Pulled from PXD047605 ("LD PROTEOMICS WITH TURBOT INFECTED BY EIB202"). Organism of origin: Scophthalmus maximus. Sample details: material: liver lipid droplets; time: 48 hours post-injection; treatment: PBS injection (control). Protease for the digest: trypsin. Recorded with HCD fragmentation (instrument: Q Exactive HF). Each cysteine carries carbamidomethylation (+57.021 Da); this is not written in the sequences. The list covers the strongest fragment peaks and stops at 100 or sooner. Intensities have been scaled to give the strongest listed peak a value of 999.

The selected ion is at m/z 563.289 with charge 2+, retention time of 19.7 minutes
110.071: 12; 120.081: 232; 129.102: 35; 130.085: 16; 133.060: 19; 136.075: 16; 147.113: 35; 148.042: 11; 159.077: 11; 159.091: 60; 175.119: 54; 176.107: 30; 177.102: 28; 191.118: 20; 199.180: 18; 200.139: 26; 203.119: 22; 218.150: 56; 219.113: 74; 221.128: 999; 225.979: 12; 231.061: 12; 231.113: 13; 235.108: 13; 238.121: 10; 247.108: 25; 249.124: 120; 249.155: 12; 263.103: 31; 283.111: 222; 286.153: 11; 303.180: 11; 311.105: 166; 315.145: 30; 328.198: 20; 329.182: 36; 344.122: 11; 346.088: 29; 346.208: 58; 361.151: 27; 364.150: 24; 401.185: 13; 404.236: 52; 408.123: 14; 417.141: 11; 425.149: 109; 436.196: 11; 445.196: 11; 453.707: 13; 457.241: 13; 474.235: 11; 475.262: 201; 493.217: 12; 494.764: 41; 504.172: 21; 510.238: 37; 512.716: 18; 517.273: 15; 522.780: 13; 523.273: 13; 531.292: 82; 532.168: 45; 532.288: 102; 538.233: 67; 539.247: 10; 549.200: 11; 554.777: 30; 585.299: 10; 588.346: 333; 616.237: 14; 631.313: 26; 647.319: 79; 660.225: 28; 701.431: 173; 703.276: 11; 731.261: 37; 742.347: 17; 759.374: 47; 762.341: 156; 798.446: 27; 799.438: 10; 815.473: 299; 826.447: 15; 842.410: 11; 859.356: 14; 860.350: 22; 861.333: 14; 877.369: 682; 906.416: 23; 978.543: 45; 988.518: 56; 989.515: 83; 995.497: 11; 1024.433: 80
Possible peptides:
#1 M(ox)YNIIATQR - confident, 99%
PTMs: oxidation on M1
Formula: C48H80N14O15S
Theoretical neutral mass: 1124.5648 Da
Matched intensity: 33%
Cleavages seen: 7 of 8
Order not shown by the fragments: A6-T7
Labelled peaks:
* 588.346 = y5
* 815.473 = y7
* 283.111 = a2
* 475.262 = y4
* 701.431 = y6
* 311.105 = b2
* 425.149 = b3
* 531.292 = precursor-CH4SO++
* 538.233 = b4
* 175.119 = y1
* 978.543 = y8
* 510.238 = a4
* 554.777 = precursor-NH3++
* 798.446 = y7-NH3
* 361.151 = b3-CH4SO
* 247.108 = b2-CH4SO
* 136.075 = immonium Y
* 408.123 = b3-NH3
* 303.180 = y2
* 474.235 = b4-CH4SO
* 286.153 = y2-NH3
Further peaks fit a co-eluting peptide: TFDDDWQAK, 2+, precursor 563.25. Ions: y1 147.113, y2 218.150, b2 249.124, y3 346.208, b3 364.150, y4 532.288, y5 647.319, y6 762.341, y7 877.369, y8 1024.433